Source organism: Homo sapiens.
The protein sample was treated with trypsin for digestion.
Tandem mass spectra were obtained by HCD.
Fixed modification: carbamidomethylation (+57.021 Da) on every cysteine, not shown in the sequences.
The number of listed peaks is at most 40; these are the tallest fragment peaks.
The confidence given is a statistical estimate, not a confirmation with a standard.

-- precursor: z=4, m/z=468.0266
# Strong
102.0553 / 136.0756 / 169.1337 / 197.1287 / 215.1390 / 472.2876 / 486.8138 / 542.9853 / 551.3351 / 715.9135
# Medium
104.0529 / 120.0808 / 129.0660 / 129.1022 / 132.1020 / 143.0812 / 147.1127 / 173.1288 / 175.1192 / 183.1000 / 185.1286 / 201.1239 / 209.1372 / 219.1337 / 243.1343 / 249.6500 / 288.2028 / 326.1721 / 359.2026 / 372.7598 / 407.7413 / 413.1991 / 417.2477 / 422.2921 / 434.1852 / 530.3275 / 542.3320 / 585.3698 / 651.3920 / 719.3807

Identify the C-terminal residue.
Arginine [R].

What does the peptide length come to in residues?
The peptide is 16 residues long.

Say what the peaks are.
175.1192 [y1]; 372.7598 [y6++]; 422.2921 [y7++]; 486.8138 [y8++]; 551.3351 [y9++]; 651.3920 [y11++]; 715.9135 [y12++]; 542.9853 [y14+++]; 243.1343 [b2]; 542.3320 [y9-H2O++]; 102.0553 [a1]; 215.1390 [a2]; 169.1337 [internal PV-CO]; 173.1288 [internal SI-CO]; 197.1287 [internal PV]; 201.1239 [internal SI]; 326.1721 [internal PVE]

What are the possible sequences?
1. EIPVESIEEVSKIIKR (high)